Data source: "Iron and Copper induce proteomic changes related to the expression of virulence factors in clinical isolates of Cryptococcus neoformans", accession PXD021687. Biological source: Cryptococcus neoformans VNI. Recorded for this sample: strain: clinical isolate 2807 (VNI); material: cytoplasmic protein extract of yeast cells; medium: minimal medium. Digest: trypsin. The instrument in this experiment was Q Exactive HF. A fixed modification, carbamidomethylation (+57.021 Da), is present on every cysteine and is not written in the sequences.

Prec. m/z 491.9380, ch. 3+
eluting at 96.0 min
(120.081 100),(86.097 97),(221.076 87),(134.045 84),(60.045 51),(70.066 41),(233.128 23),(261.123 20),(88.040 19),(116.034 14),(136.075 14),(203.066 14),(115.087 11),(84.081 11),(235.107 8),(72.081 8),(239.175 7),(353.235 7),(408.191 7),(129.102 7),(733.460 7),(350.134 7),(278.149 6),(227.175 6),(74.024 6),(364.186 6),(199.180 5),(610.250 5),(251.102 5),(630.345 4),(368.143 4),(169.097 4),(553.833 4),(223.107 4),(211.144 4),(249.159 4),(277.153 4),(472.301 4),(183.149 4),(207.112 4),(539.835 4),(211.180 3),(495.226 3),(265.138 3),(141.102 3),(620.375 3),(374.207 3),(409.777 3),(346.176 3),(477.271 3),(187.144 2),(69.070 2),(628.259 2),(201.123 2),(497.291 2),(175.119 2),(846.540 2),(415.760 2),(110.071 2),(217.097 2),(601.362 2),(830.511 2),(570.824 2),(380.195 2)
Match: KKLSYILPYFSD
Confidence in the match: 99%
Competing matches: none
Chemical formula: C72H108N14O19 | Calculated mass: 1472.7915 Da | Intensity explained: 89% | Backbone bonds with an ion: 8 of 11 | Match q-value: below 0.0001 | Protein's organism: Cryptococcus neoformans | Residues whose order the peaks leave open: L3-Y5
Fragment ions:
(120.081 100) "imm(F)",(86.097 97) "imm(L/I)",(221.076 87) "y2",(134.045 84) "y1",(60.045 51) "imm(S)",(70.066 41) "imm(P)",(233.128 23) "int PY-CO",(261.123 20) "int PY",(88.040 19) "imm(D)",(116.034 14) "y1-H2O",(136.075 14) "imm(Y)",(203.066 14) "y2-H2O",(115.087 11) "unknown",(84.081 11) "imm(K-NH3)",(235.107 8) "int FS",(72.081 8) "unknown",(239.175 7) "unknown",(353.235 7) "unknown",(408.191 7) "int PYF",(129.102 7) "b2^2",(733.460 7) "b6",(350.134 7) "y3-H2O",(278.149 6) "unknown",(227.175 6) "int IL",(74.024 6) "unknown",(364.186 6) "int LSY",(199.180 5) "int IL-CO",(610.250 5) "y5-H2O",(251.102 5) "int SY",(630.345 4) "unknown",(368.143 4) "y3",(169.097 4) "unknown",(553.833 4) "b9^2",(223.107 4) "int SY-CO",(211.144 4) "int LP",(249.159 4) "int YI-CO",(277.153 4) "int YI",(472.301 4) "b8^2",(183.149 4) "int LP-CO",(207.112 4) "int FS-CO",(539.835 4) "unknown",(211.180 3) "unknown",(495.226 3) "int PYFS",(265.138 3) "unknown",(141.102 3) "unknown",(620.375 3) "b5",(374.207 3) "int LPY",(409.777 3) "unknown",(346.176 3) "int LSY-H2O",(477.271 3) "int LSYI",(187.144 2) "unknown",(69.070 2) "unknown",(628.259 2) "y5",(201.123 2) "int LS",(497.291 2) "unknown",(175.119 2) "unknown",(846.540 2) "b7",(415.760 2) "unknown",(110.071 2) "unknown",(217.097 2) "int FS-H2O",(601.362 2) "unknown",(830.511 2) "unknown",(570.824 2) "unknown",(380.195 2) "unknown"